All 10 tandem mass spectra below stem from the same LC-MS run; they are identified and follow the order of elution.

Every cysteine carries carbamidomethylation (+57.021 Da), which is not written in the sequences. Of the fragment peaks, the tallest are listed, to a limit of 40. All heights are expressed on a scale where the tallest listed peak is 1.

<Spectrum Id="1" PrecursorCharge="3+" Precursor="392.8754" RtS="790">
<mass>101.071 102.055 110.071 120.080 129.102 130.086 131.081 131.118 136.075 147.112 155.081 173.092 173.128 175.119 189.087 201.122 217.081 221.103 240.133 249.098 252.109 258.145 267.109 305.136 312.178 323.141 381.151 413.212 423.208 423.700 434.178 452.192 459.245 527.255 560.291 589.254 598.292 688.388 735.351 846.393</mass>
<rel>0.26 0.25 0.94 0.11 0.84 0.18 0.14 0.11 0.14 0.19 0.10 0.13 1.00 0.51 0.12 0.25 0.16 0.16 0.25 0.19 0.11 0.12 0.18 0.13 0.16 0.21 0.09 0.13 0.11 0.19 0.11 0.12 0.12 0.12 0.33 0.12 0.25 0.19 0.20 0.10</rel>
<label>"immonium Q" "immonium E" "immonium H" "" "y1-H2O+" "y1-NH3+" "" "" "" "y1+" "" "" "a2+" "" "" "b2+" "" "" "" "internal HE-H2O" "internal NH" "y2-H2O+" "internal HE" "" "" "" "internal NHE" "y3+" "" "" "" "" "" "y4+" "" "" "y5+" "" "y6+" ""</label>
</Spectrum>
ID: LSLQHANHEK (prob. 0.99)

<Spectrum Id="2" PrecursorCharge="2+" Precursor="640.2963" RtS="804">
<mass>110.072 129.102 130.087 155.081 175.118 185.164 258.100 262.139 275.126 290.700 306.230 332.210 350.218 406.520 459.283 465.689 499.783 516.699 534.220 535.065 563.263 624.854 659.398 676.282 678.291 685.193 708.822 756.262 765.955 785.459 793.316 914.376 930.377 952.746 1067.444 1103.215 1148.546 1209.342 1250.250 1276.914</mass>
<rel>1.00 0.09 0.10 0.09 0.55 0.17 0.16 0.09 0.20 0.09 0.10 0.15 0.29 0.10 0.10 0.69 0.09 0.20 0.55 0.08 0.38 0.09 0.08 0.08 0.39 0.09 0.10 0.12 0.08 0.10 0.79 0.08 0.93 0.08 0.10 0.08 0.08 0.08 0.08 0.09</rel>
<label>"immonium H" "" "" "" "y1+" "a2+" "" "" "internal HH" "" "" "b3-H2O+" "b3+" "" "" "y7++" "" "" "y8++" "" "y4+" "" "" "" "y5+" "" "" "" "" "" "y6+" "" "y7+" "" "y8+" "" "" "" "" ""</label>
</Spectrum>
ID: LVHHDDCLDR (prob. 0.99)

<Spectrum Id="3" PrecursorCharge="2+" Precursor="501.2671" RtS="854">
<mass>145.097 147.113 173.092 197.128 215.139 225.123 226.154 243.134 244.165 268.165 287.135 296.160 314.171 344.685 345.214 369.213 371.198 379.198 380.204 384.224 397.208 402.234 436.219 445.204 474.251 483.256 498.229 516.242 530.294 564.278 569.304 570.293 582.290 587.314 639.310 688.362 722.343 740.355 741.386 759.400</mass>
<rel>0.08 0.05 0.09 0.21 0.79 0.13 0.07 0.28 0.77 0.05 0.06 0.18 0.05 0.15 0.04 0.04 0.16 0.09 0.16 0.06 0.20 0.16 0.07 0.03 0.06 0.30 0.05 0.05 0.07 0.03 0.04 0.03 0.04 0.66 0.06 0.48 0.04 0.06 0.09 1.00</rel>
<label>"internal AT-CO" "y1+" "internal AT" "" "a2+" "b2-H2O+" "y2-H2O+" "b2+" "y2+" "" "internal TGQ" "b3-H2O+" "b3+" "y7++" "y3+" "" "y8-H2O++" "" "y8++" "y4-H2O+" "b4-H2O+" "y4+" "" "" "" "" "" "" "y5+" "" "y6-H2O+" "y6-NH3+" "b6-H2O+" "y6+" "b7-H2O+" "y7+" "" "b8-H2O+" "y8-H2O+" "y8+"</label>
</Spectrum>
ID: EIATGQGTPK (prob. 0.99)

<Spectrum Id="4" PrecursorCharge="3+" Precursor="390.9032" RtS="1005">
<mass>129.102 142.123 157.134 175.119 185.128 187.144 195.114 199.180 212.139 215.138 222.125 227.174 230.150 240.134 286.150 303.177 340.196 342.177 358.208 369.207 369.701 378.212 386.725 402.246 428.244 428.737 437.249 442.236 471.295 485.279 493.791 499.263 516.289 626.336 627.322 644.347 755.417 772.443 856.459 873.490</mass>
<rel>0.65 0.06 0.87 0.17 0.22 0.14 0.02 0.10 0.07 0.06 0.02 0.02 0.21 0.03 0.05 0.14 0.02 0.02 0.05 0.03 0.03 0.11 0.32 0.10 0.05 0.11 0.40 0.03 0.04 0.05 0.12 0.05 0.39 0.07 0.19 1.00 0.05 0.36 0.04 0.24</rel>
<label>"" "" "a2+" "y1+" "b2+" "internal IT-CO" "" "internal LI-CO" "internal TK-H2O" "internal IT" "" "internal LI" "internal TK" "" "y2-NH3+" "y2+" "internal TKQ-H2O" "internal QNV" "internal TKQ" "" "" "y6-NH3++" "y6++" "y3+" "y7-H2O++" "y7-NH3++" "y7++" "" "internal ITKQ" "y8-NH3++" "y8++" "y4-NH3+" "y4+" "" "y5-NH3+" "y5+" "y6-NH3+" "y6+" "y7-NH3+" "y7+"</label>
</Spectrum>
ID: ALITKQNVQR (prob. 0.99)

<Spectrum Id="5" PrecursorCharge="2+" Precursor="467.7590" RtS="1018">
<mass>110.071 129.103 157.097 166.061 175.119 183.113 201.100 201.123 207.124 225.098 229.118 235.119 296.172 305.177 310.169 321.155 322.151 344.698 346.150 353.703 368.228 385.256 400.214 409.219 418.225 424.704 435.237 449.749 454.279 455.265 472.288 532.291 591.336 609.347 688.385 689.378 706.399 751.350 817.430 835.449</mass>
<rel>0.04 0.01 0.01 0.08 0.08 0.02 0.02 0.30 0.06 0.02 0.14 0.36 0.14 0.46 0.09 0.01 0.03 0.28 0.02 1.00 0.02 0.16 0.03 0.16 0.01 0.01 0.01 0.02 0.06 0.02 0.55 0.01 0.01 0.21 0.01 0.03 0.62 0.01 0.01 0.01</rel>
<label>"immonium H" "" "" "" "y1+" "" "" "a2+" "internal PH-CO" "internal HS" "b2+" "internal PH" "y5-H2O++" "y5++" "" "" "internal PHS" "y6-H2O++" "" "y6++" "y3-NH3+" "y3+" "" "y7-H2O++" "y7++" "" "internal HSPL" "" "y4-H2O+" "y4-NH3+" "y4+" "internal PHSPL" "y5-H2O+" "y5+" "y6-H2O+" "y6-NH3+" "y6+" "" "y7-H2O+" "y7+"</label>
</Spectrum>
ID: VEPHSPLR (prob. 0.99)

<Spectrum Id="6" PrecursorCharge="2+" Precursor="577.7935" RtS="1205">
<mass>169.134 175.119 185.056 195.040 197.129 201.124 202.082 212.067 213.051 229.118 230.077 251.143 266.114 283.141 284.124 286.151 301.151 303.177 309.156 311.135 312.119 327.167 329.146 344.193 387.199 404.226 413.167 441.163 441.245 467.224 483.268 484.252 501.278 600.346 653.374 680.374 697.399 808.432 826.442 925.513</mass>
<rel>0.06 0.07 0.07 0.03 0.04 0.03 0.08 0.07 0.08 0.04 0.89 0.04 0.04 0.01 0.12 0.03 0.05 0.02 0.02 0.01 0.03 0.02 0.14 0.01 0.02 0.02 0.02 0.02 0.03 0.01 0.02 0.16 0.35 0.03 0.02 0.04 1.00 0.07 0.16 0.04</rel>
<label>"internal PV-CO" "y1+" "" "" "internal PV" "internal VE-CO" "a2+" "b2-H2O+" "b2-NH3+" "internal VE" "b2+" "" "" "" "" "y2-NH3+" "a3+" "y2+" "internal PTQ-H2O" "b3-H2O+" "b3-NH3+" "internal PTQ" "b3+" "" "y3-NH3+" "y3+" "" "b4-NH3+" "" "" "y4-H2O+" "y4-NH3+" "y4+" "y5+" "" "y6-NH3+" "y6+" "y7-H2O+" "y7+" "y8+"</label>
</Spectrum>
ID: DNVEPVPTQR (prob. 0.99)

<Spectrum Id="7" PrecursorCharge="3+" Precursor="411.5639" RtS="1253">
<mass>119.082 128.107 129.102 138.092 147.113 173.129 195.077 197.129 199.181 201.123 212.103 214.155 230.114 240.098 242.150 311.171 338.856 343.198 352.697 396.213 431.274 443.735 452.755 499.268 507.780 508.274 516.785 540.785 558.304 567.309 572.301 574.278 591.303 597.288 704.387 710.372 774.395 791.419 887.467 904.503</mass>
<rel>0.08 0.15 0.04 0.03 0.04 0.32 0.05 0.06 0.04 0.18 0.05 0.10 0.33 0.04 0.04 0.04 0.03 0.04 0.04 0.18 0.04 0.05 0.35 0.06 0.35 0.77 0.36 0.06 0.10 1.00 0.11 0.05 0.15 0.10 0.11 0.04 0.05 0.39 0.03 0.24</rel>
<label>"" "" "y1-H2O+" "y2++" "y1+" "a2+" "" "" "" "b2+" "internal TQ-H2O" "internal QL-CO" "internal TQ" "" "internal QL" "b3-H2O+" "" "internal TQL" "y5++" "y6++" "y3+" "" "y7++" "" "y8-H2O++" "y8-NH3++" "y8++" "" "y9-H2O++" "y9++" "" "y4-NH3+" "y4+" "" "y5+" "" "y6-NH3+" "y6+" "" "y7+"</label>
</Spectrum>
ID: VTQLSLCRQK (prob. 0.99)

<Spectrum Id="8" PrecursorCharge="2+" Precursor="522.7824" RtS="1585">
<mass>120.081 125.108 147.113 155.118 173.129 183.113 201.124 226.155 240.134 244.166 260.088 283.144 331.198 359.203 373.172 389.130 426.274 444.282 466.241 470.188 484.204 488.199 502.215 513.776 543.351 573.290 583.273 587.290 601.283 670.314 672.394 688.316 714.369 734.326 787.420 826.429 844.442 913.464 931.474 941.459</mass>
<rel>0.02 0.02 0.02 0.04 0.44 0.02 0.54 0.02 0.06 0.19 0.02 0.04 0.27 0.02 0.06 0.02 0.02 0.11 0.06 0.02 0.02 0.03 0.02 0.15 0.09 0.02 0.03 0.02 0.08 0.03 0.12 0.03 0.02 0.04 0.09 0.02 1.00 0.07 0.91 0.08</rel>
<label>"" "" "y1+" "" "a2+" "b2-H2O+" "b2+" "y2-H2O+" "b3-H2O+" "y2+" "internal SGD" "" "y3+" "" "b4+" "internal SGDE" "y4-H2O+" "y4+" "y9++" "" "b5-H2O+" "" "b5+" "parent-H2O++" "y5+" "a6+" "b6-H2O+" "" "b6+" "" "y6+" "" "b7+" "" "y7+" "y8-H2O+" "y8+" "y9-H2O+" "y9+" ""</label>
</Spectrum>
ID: LSGDEVLSPK (prob. 0.99)

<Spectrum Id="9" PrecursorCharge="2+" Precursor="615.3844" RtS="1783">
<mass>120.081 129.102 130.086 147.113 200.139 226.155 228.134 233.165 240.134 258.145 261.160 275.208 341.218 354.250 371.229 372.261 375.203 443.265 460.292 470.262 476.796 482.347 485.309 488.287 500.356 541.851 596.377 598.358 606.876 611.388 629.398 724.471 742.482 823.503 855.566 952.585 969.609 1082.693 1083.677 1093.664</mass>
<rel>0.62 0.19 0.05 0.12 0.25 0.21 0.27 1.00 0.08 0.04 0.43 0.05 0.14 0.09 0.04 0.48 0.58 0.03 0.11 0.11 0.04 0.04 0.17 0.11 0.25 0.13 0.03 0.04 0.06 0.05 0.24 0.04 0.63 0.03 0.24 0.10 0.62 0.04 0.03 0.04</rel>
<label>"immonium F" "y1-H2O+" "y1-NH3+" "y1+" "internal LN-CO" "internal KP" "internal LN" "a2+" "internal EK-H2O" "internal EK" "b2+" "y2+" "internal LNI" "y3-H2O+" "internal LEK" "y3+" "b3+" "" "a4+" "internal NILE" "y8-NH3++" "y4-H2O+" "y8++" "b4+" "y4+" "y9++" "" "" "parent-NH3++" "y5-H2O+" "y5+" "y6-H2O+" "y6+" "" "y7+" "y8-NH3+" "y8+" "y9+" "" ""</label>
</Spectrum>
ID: FLNILEKPKK (prob. 0.99)

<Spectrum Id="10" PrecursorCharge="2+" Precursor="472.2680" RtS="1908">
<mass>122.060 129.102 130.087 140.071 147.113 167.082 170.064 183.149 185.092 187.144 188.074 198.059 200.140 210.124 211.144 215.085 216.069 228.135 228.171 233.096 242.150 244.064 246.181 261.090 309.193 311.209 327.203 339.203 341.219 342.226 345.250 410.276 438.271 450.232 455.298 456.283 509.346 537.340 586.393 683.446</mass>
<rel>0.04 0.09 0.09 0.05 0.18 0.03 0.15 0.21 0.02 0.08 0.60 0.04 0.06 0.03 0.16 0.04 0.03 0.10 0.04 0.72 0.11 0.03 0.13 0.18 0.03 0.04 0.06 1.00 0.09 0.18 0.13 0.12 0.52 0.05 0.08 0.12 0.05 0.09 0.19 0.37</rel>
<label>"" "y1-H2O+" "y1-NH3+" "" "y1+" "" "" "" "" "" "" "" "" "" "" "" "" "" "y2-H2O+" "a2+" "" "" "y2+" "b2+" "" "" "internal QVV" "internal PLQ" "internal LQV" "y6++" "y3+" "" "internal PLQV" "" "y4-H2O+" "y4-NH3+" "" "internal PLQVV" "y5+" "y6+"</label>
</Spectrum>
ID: MEPLQVVK (prob. 0.99)

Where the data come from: Sample details: run type: standard. Fragmented using HCD. No biological sample was used; the peptides were synthesised.